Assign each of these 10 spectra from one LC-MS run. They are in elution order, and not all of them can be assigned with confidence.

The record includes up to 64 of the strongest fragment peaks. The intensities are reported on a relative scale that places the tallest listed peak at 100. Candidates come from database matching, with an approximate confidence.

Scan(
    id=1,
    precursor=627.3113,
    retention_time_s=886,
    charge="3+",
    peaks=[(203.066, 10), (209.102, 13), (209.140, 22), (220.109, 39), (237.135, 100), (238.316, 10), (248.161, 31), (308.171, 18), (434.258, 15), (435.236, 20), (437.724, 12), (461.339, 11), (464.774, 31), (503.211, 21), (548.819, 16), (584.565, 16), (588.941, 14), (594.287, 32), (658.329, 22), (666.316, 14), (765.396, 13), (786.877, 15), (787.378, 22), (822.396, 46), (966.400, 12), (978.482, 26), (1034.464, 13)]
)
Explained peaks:
m/z 248.161: y2
m/z 434.258: y4
m/z 978.482: y9
m/z 658.329: y11^2
m/z 786.877: y14^2
m/z 822.396: y15^2
m/z 594.287: y16^3
m/z 237.135: b2
m/z 308.171: b3
m/z 765.396: b7
m/z 666.316: b12^2
m/z 209.140: a2
m/z 203.066: internal DS
m/z 209.102: internal HA
m/z 787.378: y14^2 iso1
Matches:
1. VHAAADK[Lactyl]HNSVEDSVTK, probability 0.70
Observed mass: 1878.912 Da

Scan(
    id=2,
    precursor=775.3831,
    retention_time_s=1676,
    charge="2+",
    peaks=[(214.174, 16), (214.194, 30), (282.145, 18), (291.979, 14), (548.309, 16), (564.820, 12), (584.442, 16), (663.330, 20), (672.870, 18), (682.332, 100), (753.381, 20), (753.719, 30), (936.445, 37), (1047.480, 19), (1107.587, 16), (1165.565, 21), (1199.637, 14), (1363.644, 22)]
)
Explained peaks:
m/z 548.309: y4
m/z 663.330: y5
m/z 936.445: y7
m/z 1165.565: y9
m/z 1363.644: y11
m/z 682.332: y11^2
m/z 1047.480: y8-NH3
Matches:
1. SVPTTQC[Carbamidomethyl]LDNSK[Lactyl]K, probability 0.35
Observed mass: 1548.752 Da

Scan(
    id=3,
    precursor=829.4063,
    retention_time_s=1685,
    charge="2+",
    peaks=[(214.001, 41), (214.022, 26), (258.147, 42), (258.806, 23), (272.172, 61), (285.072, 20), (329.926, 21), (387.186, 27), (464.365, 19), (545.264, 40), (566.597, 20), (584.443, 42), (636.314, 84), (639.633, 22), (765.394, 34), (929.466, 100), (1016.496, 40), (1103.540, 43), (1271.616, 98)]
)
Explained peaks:
m/z 272.172: y2
m/z 545.264: y5
m/z 929.466: y8
m/z 1016.496: y9
m/z 1103.540: y10
m/z 1271.616: y12
m/z 636.314: y12^2
m/z 258.147: b3
m/z 387.186: b4
Matches:
1. SGLEPASSPSK[Lactyl]GSEPR, probability 0.40
Observed mass: 1656.798 Da

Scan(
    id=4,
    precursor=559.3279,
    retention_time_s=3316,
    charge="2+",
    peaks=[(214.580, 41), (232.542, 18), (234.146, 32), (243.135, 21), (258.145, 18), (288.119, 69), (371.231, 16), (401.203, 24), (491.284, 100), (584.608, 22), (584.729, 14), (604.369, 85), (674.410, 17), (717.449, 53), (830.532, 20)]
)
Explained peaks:
m/z 234.146: y2
m/z 491.284: y4
m/z 604.369: y5
m/z 717.449: y6
m/z 830.532: y7
m/z 288.119: b3
m/z 401.203: b4
m/z 243.135: internal EL
m/z 258.145: internal GK[Lactyl]
m/z 371.231: internal LGK[Lactyl]
Matches:
1. SAELLLGK[Lactyl]SK, probability 0.85
Monoisotopic mass: 1116.6390 Da; Bond coverage: 5 of 9; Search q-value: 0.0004; Source protein: Lysine-specific demethylase 3B (KDM3B, Q7LBC6); Location: 852-861; Observed mass: 1116.641 Da

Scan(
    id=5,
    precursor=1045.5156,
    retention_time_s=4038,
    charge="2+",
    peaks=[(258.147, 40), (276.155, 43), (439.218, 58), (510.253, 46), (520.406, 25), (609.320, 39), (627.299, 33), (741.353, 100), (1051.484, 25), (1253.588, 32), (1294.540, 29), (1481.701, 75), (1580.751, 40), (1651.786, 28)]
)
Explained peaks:
m/z 276.155: y2
m/z 439.218: y3
m/z 510.253: y4
m/z 609.320: y5
m/z 1253.588: b10
m/z 627.299: b10^2
m/z 1481.701: b12
m/z 741.353: b12^2
m/z 1580.751: b13
m/z 1651.786: b14
m/z 258.147: y2-H2O
Matches:
1. RPPK[Lactyl]AWNESDLDVAYEK, probability 0.25
Observed mass: 2089.017 Da

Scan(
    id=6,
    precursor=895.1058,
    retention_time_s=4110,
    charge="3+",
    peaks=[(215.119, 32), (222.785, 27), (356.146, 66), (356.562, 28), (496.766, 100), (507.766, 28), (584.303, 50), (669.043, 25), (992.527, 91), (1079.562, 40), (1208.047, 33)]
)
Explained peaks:
m/z 992.527: y8
m/z 496.766: y8^2
m/z 1079.562: y9
m/z 1208.047: y21^2
m/z 356.146: internal PEE
Matches:
1. APVPSTC[Carbamidomethyl]SSTFPEELSPPSHQAK[Lactyl]R at M+1, probability 0.40
Observed mass: 2682.296 Da (M+1 peak)

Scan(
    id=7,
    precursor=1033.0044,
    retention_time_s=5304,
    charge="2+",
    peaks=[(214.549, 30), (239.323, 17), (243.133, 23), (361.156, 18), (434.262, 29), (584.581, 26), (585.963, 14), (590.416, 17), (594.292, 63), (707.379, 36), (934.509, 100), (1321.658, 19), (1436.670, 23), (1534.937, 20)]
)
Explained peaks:
m/z 434.262: y3
m/z 594.292: y4
m/z 707.379: y5
m/z 934.509: y8
m/z 1321.658: y11
m/z 1436.670: y12
m/z 243.133: b2
m/z 361.156: internal C[Carbamidomethyl]K[Lactyl]
Matches:
1. LEGTDLDC[Carbamidomethyl]QVGGLIC[Carbamidomethyl]K[Lactyl]SK, probability 0.40
Observed mass: 2063.994 Da

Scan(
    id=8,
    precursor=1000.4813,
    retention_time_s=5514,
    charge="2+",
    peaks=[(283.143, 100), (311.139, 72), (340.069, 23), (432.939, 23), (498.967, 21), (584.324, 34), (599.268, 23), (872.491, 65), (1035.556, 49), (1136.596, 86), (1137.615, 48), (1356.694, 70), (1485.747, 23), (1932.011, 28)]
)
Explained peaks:
m/z 872.491: y7
m/z 1035.556: y8
m/z 1136.596: y9
m/z 1356.694: y11
m/z 1485.747: y12
m/z 311.139: b2
m/z 283.143: a2
Matches:
1. YFFGEGYTYGAQLQK[Lactyl]R, probability 0.35
Observed mass: 1998.948 Da

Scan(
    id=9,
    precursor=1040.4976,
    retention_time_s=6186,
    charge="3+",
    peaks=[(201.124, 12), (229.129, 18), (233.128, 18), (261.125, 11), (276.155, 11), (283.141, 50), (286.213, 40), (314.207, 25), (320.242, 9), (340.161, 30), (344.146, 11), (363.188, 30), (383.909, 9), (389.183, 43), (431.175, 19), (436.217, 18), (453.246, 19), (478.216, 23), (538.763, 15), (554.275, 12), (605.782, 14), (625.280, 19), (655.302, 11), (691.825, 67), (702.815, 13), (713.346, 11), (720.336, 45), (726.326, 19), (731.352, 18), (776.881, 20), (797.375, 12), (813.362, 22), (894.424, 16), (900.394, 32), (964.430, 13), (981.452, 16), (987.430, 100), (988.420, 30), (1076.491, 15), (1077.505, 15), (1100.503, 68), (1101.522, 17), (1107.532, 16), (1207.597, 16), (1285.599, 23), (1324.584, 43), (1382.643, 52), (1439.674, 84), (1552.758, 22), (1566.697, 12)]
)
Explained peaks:
m/z 276.155: y2
m/z 363.188: y3
m/z 478.216: y4
m/z 625.280: y5
m/z 726.326: y6
m/z 813.362: y7
m/z 900.394: y8
m/z 987.430: y9
m/z 1100.503: y10
m/z 1285.599: y12
m/z 1382.643: y13
m/z 691.825: y13^2
m/z 1439.674: y14
m/z 720.336: y14^2
m/z 1552.758: y15
m/z 776.881: y15^2
m/z 314.207: b2
m/z 201.124: b3^2
m/z 731.352: b6
m/z 894.424: b7
m/z 981.452: b8
m/z 1324.584: b11
m/z 1566.697: b13
m/z 605.782: y11-H2O^2
m/z 713.346: b6-H2O
m/z 964.430: b8-NH3
m/z 1077.505: b9-NH3
m/z 538.763: b9-H2O^2
m/z 1101.522: b20-NH3^2
m/z 286.213: a2
m/z 283.141: internal PGQ
m/z 340.161: internal GPGQ
m/z 344.146: internal LDD
m/z 431.175: internal SLDD
Matches:
1. K[Lactyl]ISENSYSLDDLEIGPGQLSSSTFDSEK at M+1, probability 0.90
Monoisotopic mass: 3117.4514 Da; Bond coverage: 19 of 27; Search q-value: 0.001; Source protein: LIM domain and actin-binding protein 1 (LIMA1, Q9UHB6); Location: 223-250; Observed mass: 3118.471 Da (M+1 peak)

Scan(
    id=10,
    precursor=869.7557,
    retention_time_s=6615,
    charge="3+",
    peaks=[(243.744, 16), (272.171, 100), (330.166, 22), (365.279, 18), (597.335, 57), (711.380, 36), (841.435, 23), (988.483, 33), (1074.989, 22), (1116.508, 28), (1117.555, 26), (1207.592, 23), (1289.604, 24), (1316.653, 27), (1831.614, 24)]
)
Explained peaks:
m/z 272.171: y2
m/z 597.335: y5
m/z 711.380: y6
m/z 1316.653: y10
m/z 1117.555: y18^2
m/z 1289.604: b12
m/z 330.166: internal K[Lactyl]E
Matches:
1. KGGEADNLDEFLK[Lactyl]EFENPEVPR at M+2, probability 0.35
Observed mass: 2606.245 Da (M+2 peak)

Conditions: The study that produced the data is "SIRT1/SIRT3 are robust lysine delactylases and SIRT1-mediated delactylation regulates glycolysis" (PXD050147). The sample was obtained from Homo sapiens. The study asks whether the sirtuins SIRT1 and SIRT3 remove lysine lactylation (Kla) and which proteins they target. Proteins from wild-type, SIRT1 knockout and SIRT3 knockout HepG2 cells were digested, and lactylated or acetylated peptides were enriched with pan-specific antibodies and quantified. HepG2 cell lysates were digested in solution with trypsin. Peptides were enriched with pan anti-Kla or pan anti-Kac antibody beads in NETN buffer, eluted with 0.1% TFA, and analysed label-free on a Q Exactive HF. Experimental condition: strain: HepG2; material: cells; health: hepatoblastoma; genotype: SIRT1 knockout; extract: lysine lactylation peptide enrichment (pan anti-Kla). The sample was digested using trypsin. Note that the data were acquired on Q Exactive HF with HCD fragmentation.